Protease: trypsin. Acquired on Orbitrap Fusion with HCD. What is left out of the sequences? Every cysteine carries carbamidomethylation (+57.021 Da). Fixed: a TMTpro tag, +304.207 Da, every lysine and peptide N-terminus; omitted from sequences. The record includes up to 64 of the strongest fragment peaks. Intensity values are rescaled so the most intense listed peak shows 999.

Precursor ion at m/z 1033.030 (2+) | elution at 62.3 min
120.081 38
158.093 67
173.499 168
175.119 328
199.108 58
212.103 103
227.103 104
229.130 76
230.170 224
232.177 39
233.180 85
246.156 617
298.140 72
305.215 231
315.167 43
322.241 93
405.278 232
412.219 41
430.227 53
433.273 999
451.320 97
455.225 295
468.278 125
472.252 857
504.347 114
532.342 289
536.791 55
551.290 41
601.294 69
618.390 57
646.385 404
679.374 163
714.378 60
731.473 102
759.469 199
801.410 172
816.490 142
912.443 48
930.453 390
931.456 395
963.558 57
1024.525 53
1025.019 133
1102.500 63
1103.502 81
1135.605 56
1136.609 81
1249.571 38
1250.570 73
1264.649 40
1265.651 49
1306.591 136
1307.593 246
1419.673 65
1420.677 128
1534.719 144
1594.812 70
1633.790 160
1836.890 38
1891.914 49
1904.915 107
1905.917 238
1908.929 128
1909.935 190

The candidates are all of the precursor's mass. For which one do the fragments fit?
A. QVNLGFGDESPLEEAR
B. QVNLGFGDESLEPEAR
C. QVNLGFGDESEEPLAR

Which one? B, QVNLGFGDESLEPEAR. Totals of matched b and y ions: 17 for A, 19 for B and 17 for C.

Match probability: 99%
Annotation: 175.119 = y1 +R; 246.156 = y2 +A; 472.252 = y4 +PE; 601.294 = y5 +E; 714.378 = y6 +L; 801.410 = y7 +S; 930.453 = y8 +E; 1102.500 = y10 +GD; 1249.571 = y11 +F; 1306.591 = y12 +G; 1419.673 = y13 +L; 433.273 = b1 +Q; 532.342 = b2 +V; 646.385 = b3 +N; 759.469 = b4 +L; 816.490 = b5 +G; 963.558 = b6 +F; 1135.605 = b8 +GD; 1264.649 = b9 +E; 158.093 = y1-NH3; 229.130 = y2-NH3; 455.225 = y4-NH3; 912.443 = y8-H2O; 405.278 = a1; 504.347 = a2; 618.390 = a3; 731.473 = a4; 1024.525 = precursor-NH3²⁺; 199.108 = internal EP-CO; 227.103 = internal EP; 298.140 = internal PEA; 120.081 = imm(F); 305.215 = cleaved tag; 931.456 = y8 iso1; 1103.502 = y10 iso1; 1265.651 = b9 iso1